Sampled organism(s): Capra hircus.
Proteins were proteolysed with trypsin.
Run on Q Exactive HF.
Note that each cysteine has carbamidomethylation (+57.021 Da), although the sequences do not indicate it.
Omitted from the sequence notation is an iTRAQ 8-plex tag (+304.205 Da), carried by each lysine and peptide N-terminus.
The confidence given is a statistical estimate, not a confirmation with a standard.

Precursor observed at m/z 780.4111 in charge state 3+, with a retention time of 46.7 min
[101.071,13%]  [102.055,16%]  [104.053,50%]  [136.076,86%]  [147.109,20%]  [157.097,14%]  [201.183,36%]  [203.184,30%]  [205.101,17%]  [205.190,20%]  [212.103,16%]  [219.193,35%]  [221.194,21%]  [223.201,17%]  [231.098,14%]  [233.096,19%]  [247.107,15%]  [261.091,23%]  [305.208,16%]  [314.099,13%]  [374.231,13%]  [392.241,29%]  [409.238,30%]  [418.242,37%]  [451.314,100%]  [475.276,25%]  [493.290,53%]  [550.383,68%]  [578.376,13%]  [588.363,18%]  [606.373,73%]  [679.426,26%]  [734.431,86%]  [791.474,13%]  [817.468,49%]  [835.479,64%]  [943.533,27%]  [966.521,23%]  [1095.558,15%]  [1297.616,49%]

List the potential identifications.
1. STIQTMESDVYTEVK [almost certain]

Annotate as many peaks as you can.
y1 at 451.31, y2 at 550.38, y3 at 679.43, y5 at 943.53, b1 at 392.24, b2 at 493.29, b3 at 606.37, b4 at 734.43, b5 at 835.48, b6 at 966.52, b7 at 1095.56, b9 at 1297.62, b2-H2O at 475.28, b3-H2O at 588.36, b5-H2O at 817.47, a3 at 578.38, internal-TM-CO at 205.10, internal-TE at 231.10, internal-TM at 233.10, internal-ME at 261.09, imm. Q at 101.07, imm. E at 102.06, imm. M at 104.05, imm. Y at 136.08, cleaved tag at 305.21

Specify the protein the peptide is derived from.
Cytoskeleton associated protein 4 (CKAP4, A0A452FAH1), residues 302 to 316; number of other genes with the same peptide: 1.

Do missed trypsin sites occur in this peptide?
No missed cleavages.

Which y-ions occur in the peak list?
y1, y2, y3 and y5.